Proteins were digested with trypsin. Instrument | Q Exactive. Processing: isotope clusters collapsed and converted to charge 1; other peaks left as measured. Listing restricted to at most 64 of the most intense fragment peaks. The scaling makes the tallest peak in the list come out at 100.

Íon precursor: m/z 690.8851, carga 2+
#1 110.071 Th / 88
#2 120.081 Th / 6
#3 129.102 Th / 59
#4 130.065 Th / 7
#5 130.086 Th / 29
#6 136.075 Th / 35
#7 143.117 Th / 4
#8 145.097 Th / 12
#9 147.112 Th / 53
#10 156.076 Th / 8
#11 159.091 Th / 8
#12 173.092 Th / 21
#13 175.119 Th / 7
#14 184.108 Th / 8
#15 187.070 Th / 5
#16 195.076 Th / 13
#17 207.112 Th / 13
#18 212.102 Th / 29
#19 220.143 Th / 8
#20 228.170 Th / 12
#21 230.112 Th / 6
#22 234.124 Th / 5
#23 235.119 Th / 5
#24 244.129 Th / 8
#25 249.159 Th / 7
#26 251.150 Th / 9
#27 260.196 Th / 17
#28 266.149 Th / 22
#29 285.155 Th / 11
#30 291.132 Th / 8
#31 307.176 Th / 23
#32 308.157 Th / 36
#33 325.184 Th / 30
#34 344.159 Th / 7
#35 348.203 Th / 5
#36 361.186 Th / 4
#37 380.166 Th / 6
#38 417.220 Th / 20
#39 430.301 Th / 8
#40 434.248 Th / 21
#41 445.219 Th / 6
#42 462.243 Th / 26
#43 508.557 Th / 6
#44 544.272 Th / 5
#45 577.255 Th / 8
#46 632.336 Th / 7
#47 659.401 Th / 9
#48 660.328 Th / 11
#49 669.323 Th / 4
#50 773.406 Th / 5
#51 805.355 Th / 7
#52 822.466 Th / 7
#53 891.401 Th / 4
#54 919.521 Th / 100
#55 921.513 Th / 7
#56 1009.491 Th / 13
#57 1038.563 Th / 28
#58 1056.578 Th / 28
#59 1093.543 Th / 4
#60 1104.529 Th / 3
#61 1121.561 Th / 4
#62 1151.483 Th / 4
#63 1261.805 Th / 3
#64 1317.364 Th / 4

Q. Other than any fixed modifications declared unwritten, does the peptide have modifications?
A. No.

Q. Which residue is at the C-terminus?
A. Lysine, written K.

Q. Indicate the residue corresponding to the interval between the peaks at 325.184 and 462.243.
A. A difference of 137.059 is observed; it matches histidine (H), residue mass 137.059.

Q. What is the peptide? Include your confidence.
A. NPLHPYTQGLIK, probability 0.99

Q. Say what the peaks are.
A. 147.11 y1; 260.20 y2; 430.30 y4; 659.40 y6; 822.47 y7; 919.52 y8; 1056.58 y9; 212.10 b2; 325.18 b3; 462.24 b4; 1121.56 b10; 129.10 y1-H2O; 130.09 y1-NH3; 1038.56 y9-H2O; 195.08 b2-NH3; 307.18 b3-H2O; 308.16 b3-NH3; 445.22 b4-NH3; 1104.53 b10-NH3; 184.11 a2; 434.25 a4; 230.11 TQ internal; 235.12 HP internal; 251.15 LH internal; 348.20 PLH internal; 660.33 PYTQGL internal; 110.07 immonium H; 136.08 immonium Y

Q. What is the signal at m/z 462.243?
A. mz=462.243; ion=b4; description=the first 4 residues (NPLH), charge 1+

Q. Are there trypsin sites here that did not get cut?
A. No.

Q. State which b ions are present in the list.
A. b2, b3, b4 and b10.